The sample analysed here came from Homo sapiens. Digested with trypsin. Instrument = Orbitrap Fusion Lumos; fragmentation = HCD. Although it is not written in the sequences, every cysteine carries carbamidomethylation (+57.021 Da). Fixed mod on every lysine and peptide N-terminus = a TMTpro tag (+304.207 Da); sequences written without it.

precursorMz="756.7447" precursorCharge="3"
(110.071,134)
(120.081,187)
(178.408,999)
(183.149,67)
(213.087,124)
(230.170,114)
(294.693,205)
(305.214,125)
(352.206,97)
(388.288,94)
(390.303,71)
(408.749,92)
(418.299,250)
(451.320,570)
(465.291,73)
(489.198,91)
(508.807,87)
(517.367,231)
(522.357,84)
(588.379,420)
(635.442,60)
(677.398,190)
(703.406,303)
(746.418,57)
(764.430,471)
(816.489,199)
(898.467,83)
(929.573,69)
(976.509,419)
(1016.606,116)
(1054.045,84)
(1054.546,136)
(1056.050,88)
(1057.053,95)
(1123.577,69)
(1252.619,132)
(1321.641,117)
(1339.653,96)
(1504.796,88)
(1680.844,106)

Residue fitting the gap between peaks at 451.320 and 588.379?
It works out to 137.059, which fits histidine (H) (residue mass 137.059).

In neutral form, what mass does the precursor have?
The value is 2267.212 Da, the product of (m/z − 1.00728) and 3.

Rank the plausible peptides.
#1 LVCSPDFESLLDHK, very strong

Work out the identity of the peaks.
110.071 = imm H, 120.081 = imm F, 213.087 = internal PD, 294.693 = y(2)++, 305.214 = cleaved tag, 352.206 = y(3)++, 390.303 = a(1), 408.749 = y(4)++, 418.299 = b(1), 451.320 = y(1), 465.291 = y(5)++, 489.198 = internal PDFE, 508.807 = y(6)++, 517.367 = b(2), 588.379 = y(2), 677.398 = b(3), 703.406 = y(3), 746.418 = b(4)-H2O, 764.430 = b(4), 816.489 = y(4), 929.573 = y(5), 976.509 = b(6), 1016.606 = y(6), 1123.577 = b(7), 1252.619 = b(8), 1321.641 = b(9)-H2O, 1339.653 = b(9), 1504.796 = y(10), 1680.844 = b(12)